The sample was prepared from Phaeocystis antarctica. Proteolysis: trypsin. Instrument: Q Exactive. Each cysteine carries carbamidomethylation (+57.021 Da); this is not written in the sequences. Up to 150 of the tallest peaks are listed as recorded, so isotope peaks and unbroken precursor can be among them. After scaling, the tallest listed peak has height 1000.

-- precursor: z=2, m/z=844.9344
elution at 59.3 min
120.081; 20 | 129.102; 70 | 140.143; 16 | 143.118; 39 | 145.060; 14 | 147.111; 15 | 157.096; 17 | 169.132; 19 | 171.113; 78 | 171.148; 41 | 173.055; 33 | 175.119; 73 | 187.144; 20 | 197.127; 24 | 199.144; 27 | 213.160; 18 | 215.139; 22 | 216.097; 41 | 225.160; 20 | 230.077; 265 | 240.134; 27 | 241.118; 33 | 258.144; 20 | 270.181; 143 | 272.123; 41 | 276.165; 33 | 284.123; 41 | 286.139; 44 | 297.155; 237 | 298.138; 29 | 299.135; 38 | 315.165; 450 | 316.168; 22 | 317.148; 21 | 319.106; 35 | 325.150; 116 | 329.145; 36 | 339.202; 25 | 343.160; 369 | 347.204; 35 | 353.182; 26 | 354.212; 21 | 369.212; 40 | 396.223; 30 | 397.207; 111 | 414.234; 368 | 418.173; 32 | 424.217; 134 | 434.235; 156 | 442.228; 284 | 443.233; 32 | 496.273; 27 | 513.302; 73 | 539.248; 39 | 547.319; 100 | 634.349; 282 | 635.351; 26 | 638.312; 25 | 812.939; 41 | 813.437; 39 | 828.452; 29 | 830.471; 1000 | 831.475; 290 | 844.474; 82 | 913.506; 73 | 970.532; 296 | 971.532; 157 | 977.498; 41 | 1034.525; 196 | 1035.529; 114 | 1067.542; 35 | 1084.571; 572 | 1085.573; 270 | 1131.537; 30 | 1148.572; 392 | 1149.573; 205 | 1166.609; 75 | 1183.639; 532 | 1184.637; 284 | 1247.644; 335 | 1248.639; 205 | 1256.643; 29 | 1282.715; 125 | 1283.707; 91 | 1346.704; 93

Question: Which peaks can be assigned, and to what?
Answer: 175.119 is y1, 276.165 is y2, 347.204 is y3, 434.235 is y4, 547.319 is y5, 634.349 is y6, 830.471 is y8, 977.498 is y9, 1034.525 is y10, 1148.572 is y11, 1247.644 is y12, 1346.704 is y13, 173.055 is b2, 230.077 is b3, 343.160 is b4, 442.228 is b5, 913.506 is y9-CH4SO, 970.532 is y10-CH4SO, 1084.571 is y11-CH4SO, 1131.537 is y11-NH3, 1183.639 is y12-CH4SO, 1282.715 is y13-CH4SO, 325.150 is b4-H2O, 424.217 is b5-H2O, 638.312 is b7-NH3, 145.060 is a2, 315.165 is a4, 414.234 is a5, 812.939 is precursor-CH4SO(2+), 143.118 is int. GL-CO, 169.132 is int. PV-CO, 171.113 is int. GL, 171.148 is int. VV-CO, 197.127 is int. PV, 199.144 is int. VV, 213.160 is int. LV, 270.181 is int. GLV, 286.139 is int. DGL, 319.106 is int. NGM[+15.9949], 418.173 is int. VNGM[+15.9949], 316.168 is a4 M+1, 443.233 is b5 M+1, 635.351 is y6 M+1, 813.437 is precursor-CH4SO(2+) M+1, 831.475 is y8 M+1, 971.532 is y10-CH4SO M+1, 1035.529 is y10 M+1, 1085.573 is y11-CH4SO M+1, 1149.573 is y11 M+1, 1184.637 is y12-CH4SO M+1, 1248.639 is y12 M+1, 1283.707 is y13-CH4SO M+1

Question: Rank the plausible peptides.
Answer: GDGLVVNGM[+15.9949]PVSLSATR
How sure: 99%

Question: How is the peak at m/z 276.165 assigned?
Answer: The m/z 276.165 peak is y2, meaning the last 2 residues (TR), charge 1+.

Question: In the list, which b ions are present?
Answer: b2, b3, b4 and b5.

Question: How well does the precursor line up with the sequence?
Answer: Error in ppm: -1.2 (calculated m/z 844.9354).

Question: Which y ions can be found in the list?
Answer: y1, y2, y3, y4, y5, y6, y8, y9, y10, y11, y12 and y13.